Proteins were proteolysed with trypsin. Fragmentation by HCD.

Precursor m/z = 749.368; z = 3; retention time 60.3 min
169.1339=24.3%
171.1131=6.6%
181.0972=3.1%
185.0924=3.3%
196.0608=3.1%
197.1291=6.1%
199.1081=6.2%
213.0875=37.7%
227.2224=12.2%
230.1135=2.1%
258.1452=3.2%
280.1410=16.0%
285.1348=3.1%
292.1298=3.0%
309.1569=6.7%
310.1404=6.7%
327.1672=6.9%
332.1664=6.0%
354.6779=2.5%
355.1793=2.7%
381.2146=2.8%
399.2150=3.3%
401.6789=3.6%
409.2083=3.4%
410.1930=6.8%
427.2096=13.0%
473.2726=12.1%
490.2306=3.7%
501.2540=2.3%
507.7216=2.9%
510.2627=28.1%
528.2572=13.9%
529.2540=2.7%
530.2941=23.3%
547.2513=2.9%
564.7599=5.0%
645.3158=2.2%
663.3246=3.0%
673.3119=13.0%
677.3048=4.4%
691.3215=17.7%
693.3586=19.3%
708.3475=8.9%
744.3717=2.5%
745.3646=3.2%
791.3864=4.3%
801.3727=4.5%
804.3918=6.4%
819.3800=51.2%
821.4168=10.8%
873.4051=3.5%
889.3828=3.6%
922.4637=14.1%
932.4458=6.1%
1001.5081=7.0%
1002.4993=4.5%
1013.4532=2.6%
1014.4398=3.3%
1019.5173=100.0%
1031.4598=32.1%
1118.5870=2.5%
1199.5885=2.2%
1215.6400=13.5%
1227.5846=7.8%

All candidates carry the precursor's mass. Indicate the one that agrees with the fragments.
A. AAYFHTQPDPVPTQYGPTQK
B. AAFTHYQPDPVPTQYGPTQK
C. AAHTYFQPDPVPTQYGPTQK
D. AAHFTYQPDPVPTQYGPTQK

D, peptide AAHFTYQPDPVPTQYGPTQK. For the b and y ions, the match counts are 15 for A, 16 for B, 16 for C and 18 for D.

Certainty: confident
Explained peaks:
169.1339 internal PV-CO
171.1131 internal PT-CO
181.0972 internal PT-H2O
185.0924 internal PD-CO
197.1291 internal PV
199.1081 internal PT
213.0875 internal PD
230.1135 internal TQ
258.1452 y2-NH3+
280.1410 b3+
285.1348 internal HF
292.1298 internal YQ
309.1569 internal PTQ-H2O
310.1404 internal PDP
327.1672 internal PTQ
399.2150 a4+
401.6789 b7-NH3++
409.2083 internal PDPV
410.1930 b7++
427.2096 b4+
473.2726 y4+
490.2306 internal TYQP
501.2540 y9-H2O++
507.7216 b9-NH3++
510.2627 y9++
528.2572 b5+
530.2941 y5+
547.2513 internal PTQYG
564.7599 b10++
663.3246 a6+
673.3119 b6-H2O+
691.3215 b6+
693.3586 y6+
791.3864 a7+
801.3727 b7-H2O+
804.3918 y7-NH3+
819.3800 b7+
821.4168 y7+
922.4637 y8+
1001.5081 y9-H2O+
1002.4993 y9-NH3+
1013.4532 b9-H2O+
1014.4398 b9-NH3+
1019.5173 y9+
1031.4598 b9+
1118.5870 y10+
1199.5885 a11+
1215.6400 y11+
1227.5846 b11+